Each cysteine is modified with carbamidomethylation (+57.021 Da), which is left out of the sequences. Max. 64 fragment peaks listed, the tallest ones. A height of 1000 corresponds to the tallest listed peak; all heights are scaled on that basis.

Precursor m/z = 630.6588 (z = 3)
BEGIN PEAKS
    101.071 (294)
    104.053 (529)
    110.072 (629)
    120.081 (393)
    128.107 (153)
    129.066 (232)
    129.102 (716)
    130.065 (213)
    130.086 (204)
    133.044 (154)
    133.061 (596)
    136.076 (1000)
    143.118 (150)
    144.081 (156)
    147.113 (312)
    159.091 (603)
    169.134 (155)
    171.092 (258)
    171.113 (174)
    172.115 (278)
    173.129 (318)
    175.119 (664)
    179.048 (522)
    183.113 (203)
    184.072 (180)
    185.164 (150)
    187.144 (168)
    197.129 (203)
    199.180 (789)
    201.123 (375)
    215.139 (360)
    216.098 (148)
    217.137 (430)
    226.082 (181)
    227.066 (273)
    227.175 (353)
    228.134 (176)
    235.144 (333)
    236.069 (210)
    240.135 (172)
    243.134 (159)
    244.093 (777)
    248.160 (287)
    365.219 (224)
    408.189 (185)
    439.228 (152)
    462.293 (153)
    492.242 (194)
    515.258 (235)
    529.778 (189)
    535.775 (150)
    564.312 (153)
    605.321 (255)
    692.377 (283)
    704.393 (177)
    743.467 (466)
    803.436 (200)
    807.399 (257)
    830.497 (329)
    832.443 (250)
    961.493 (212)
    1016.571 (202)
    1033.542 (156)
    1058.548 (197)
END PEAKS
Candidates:
- VTGAGAVIGAGTQDQELFR 90%
Calculated monoisotopic mass: 1888.9643 Da
Share of listed intensity explained: 17%
Protein's organism: Neurospora crassa
Observed mass: 1888.955 Da
Order not fixed by the main ion series: V1-T2, G3-Q13, E16-F18
Peak annotations:
BEGIN PEAKS
    101.071 (294) = imm(Q)
    104.053 (529) = ?
    110.072 (629) = ?
    120.081 (393) = imm(F)
    128.107 (153) = ?
    129.066 (232) = ?
    129.102 (716) = ?
    130.065 (213) = ?
    130.086 (204) = ?
    133.044 (154) = ?
    133.061 (596) = ?
    136.076 (1000) = ?
    143.118 (150) = ?
    144.081 (156) = ?
    147.113 (312) = ?
    159.091 (603) = ?
    169.134 (155) = ?
    171.092 (258) = ?
    171.113 (174) = ?
    172.115 (278) = ?
    173.129 (318) = a2+
    175.119 (664) = y1+
    179.048 (522) = ?
    183.113 (203) = b2-H2O+
    184.072 (180) = ?
    185.164 (150) = ?
    187.144 (168) = ?
    197.129 (203) = ?
    199.180 (789) = ?
    201.123 (375) = b2+
    215.139 (360) = ?
    216.098 (148) = ?
    217.137 (430) = ?
    226.082 (181) = ?
    227.066 (273) = ?
    227.175 (353) = ?
    228.134 (176) = ?
    235.144 (333) = ?
    236.069 (210) = ?
    240.135 (172) = b3-H2O+
    243.134 (159) = ?
    244.093 (777) = ?
    248.160 (287) = ?
    365.219 (224) = ?
    408.189 (185) = ?
    439.228 (152) = b6-H2O+
    462.293 (153) = ?
    492.242 (194) = ?
    515.258 (235) = ?
    529.778 (189) = ?
    535.775 (150) = ?
    564.312 (153) = y4+
    605.321 (255) = ?
    692.377 (283) = y5+
    704.393 (177) = ?
    743.467 (466) = ?
    803.436 (200) = ?
    807.399 (257) = y6+
    830.497 (329) = ?
    832.443 (250) = ?
    961.493 (212) = ?
    1016.571 (202) = ?
    1033.542 (156) = ?
    1058.548 (197) = ?
END PEAKS
Likely also present: KGTADARMPEQVLWMR, charge 3, m/z 630.32; its peaks: 492.242 (y3+), 605.321 (y4+), 704.393 (y5+), 961.493 (y7+), 1058.548 (y8+)

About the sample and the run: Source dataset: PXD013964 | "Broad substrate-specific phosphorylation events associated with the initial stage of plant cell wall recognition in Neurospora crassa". Derived from Neurospora crassa. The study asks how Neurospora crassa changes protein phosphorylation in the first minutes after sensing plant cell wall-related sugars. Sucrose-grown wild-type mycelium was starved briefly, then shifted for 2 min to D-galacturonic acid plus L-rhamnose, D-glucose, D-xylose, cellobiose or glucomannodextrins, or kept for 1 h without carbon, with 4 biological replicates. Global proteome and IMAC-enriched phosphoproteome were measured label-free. The sample: strain: FGSC 2489; genotype: wild type; medium: Vogel's salts, pre-grown on 2% sucrose; treatment: glucomannodextrins; dose: 2 mM; time: 2 minute. Proteolysis was carried out with trypsin. Spectra were acquired on Q Exactive.